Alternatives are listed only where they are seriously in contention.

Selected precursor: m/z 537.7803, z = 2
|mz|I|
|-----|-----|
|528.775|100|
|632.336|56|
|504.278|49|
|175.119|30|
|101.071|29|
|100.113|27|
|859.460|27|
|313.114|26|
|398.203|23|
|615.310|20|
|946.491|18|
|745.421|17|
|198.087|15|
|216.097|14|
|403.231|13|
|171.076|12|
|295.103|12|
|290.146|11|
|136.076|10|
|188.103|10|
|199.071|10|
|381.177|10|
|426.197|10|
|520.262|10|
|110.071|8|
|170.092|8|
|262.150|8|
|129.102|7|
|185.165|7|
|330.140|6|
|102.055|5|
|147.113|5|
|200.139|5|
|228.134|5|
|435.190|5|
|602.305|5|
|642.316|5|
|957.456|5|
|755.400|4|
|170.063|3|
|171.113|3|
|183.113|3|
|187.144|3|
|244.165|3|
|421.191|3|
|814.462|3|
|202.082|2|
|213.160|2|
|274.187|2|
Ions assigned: 175.119 [y1] | 290.146 [y2] | 403.231 [y3] | 504.278 [y4] | 632.336 [y5] | 745.421 [y6] | 859.460 [y7] | 946.491 [y8] | 216.097 [b2] | 330.140 [b3] | 615.310 [y5-NH3] | 198.087 [b2-H2O] | 199.071 [b2-NH3] | 313.114 [b3-NH3] | 426.197 [b4-NH3] | 101.071 [a1] | 188.103 [a2] | 528.775 [prec-H2O^2] | 200.139 [NI-CO internal] | 202.082 [SN internal] | 228.134 [NI internal]
Candidates, best first: {"QSNIQTLDR": 0.99}
PTMs: none | Calculated monoisotopic mass: 1073.5465 Da | Mass error: -0.5 ppm | Intensity explained: 70% | Bonds covered: 8 of 8 | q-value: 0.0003 | Protein match: BTB/POZ domain-containing protein KCTD16 (Kctd16, Q5DTY9) | Residues: 335-343 | Taxon: Mus musculus | Stretches of unproven order: none

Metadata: Source species: Mus musculus. Cleavage enzyme: trypsin. Recorded on Q Exactive.